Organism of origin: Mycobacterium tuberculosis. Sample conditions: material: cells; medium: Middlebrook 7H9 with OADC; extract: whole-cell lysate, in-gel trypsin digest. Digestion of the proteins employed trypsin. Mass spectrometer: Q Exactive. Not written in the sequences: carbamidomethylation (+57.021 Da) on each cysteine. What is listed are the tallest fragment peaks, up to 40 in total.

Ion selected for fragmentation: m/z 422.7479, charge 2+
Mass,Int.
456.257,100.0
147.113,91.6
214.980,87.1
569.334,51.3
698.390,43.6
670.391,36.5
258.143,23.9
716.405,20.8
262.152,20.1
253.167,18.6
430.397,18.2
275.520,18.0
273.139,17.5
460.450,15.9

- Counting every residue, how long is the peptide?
  7 residues.

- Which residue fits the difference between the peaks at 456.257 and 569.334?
  Between the peaks lies a gap of 113.077, matching leucine or isoleucine (L/I), for which the residue mass is 113.084.

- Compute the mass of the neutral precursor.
  843.481 Da, obtained as 2 × (m/z − 1.00728).

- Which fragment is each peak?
  147.113 y1 +K; 456.257 b4; 569.334 b5 +L; 698.390 b6 +E; 258.143 y2-H2O; 253.167 b2-NH3; 670.391 a6

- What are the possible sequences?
  IRADLEK 95%

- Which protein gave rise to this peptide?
  Small ribosomal subunit protein uS3 (rpsC, P9WH37), residues 86 to 92.

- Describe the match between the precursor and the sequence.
  That is an error of -0.2 ppm, since the calculated m/z is 422.7480.